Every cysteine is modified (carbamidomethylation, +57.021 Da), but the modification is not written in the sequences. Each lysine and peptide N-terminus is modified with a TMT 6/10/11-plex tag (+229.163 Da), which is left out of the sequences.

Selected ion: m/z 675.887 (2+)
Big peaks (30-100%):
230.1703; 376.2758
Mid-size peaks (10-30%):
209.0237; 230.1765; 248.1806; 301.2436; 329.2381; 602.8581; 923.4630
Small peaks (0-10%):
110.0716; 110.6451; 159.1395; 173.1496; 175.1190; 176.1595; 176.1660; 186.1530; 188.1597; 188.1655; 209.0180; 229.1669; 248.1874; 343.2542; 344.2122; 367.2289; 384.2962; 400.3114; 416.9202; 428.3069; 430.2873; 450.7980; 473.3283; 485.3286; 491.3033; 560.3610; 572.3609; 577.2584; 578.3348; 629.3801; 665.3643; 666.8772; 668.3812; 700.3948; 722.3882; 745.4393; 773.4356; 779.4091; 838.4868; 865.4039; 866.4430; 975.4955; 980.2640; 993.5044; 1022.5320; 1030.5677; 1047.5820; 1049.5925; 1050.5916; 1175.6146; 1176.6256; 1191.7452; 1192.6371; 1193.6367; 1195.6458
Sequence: VVGSGGSSDK
How sure: near certain
Calculated mass: 1349.7556 Da
Matched intensity: 56%
Source protein: NAD-dependent protein deacetylase sirtuin-3, mitochondrial (SIRT3, Q9NTG7)
Protein's organism: Homo sapiens
Neutral mass: 1349.759 Da
Termini: one end was not made by the enzyme
Residues whose order the peaks leave open: none
Annotated peaks: 230.1703 -> tag ion, 301.2436 -> a1, 329.2381 -> b1, 376.2758 -> y1, 400.3114 -> a2, 428.3069 -> b2, 485.3286 -> b3, 491.3033 -> y2, 572.3609 -> b4, 578.3348 -> y3, 629.3801 -> b5, 665.3643 -> y4, 666.8772 -> parent-H2O++, 722.3882 -> y5, 745.4393 -> a7, 773.4356 -> b7, 779.4091 -> y6, 866.4430 -> y7, 923.4630 -> y8, 975.4955 -> b9, 1022.5320 -> y9

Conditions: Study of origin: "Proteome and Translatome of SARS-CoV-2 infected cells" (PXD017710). Sample origin: Homo sapiens. The sample: run type: fraction series; material: cells; fraction: 4. Enzymatic digestion was performed using trypsin. Recorded with HCD fragmentation (instrument: Q Exactive HF).